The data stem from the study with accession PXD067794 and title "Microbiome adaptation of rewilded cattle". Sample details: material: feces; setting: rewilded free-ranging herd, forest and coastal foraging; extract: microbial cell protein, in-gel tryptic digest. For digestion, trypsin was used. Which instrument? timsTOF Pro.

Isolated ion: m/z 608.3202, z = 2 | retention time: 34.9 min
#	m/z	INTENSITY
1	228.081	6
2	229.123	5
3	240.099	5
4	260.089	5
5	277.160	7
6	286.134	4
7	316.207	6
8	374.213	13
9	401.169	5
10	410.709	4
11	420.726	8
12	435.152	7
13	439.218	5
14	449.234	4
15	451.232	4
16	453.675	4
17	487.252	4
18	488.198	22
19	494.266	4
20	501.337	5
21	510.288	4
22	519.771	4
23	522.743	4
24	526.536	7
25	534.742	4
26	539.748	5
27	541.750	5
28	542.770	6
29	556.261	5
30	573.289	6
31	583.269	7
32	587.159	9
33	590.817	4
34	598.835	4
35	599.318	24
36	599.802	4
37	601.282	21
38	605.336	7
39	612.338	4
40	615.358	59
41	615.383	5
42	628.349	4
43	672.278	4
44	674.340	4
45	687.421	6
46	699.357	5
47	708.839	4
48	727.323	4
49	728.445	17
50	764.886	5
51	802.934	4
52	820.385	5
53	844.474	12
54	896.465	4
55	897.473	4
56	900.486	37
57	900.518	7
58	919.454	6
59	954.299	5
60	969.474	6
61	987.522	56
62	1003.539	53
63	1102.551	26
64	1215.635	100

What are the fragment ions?
374.213 [y3 +QAR], 615.358 [y5 +LQ], 728.445 [y6 +L], 900.486 [y8 +GD], 987.522 [y9 +S], 494.266 [y9 2+], 1102.551 [y10 +D], 229.123 [b2 +LD], 488.198 [b5 +SGD], 601.282 [b6 +L], 542.770 [y10-H2O 2+], 583.269 [b6-H2O], 573.289 [a6], 599.318 [parent-H2O 2+], 599.802 [parent-NH3 2+], 1215.635 [parent], 260.089 [int DSG]

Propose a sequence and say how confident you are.
LDSGDLLQQAR
Match probability: 0.99

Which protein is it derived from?
Nicotinate phosphoribosyltransferase (NAPRT, A5PK51), residues 319 to 329; the same sequence is also encoded elsewhere (other genes: 1).